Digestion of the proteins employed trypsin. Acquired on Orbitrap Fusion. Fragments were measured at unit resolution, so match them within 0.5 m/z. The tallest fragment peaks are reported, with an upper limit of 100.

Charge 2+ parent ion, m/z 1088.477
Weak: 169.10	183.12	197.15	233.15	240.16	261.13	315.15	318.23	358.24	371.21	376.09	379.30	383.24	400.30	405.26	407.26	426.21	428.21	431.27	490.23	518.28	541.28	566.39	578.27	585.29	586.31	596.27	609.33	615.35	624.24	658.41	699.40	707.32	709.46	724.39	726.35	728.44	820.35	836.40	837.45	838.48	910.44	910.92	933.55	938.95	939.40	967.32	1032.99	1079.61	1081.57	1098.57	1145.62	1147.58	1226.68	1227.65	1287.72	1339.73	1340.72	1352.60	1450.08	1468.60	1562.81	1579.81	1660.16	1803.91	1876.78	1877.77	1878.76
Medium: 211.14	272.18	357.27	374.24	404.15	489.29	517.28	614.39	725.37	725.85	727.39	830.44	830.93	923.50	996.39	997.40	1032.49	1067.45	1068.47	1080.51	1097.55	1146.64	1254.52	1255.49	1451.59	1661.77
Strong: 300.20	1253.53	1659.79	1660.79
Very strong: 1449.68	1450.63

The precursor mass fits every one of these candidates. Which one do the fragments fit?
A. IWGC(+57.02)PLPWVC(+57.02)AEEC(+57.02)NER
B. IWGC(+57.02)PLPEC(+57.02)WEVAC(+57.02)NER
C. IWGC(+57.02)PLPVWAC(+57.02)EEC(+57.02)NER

(C)

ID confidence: 99%
Fragment assignments: 578.27 = y4 | 707.32 = y5 | 836.40 = y6 | 996.39 = y7 | 1067.45 = y8 | 1253.53 = y9 | 1352.60 = y10 | 1449.68 = y11 | 725.37 = y11²⁺ | 1562.81 = y12 | 1659.79 = y13 | 830.44 = y13²⁺ | 910.44 = y14²⁺ | 1876.78 = y15 | 938.95 = y15²⁺ | 300.20 = b2 | 357.27 = b3 | 517.28 = b4 | 614.39 = b5 | 727.39 = b6 | 923.50 = b8 | 1340.72 = b11 | 400.30 = y3-H2O | 596.27 = b5-H2O | 709.46 = b6-H2O | 272.18 = a2 | 489.29 = a4 | 699.40 = a6 | 1079.61 = precursor-H2O²⁺ | 518.28 = b4 M+1 | 615.35 = b5 M+1 | 728.44 = b6 M+1 | 997.40 = y7 M+1 | 1068.47 = y8 M+1 | 1254.52 = y9 M+1